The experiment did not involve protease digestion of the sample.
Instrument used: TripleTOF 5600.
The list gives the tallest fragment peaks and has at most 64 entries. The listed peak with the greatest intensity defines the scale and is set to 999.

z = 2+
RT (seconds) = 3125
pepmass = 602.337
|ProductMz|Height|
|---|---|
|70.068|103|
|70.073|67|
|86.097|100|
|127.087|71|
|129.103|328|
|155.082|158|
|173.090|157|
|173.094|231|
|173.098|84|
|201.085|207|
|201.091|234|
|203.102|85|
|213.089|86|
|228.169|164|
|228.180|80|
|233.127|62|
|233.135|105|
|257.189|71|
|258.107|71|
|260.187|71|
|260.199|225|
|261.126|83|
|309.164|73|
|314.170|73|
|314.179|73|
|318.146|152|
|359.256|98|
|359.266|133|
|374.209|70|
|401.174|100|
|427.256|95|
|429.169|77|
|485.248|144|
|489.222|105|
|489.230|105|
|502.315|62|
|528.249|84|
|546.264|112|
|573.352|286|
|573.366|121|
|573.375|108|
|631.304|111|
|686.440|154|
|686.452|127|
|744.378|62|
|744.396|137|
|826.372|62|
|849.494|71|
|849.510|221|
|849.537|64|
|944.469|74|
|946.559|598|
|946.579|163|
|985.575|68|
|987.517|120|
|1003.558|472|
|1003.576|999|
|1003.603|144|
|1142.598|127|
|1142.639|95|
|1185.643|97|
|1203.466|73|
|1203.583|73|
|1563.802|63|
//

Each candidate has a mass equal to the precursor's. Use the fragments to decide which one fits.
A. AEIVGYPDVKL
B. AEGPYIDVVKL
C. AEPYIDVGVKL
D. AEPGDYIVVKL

B, AEGPYIDVVKL.

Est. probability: 99%
Interpreted peaks: L/I immonium = 86.097, a2+ = 173.094, b2+ = 201.085, b3+ = 258.107, y2+ = 260.199, DVV internal = 314.170, GPY internal = 318.146, y3+ = 359.266, PYI internal = 374.209, IDVV internal = 427.256, PYID internal = 489.230, y5+ = 573.366, b6+ = 631.304, y6+ = 686.440, y7+ = 849.510, b9+ = 944.469, y8+ = 946.559, y9-H2O+ = 985.575, y9+ = 1003.576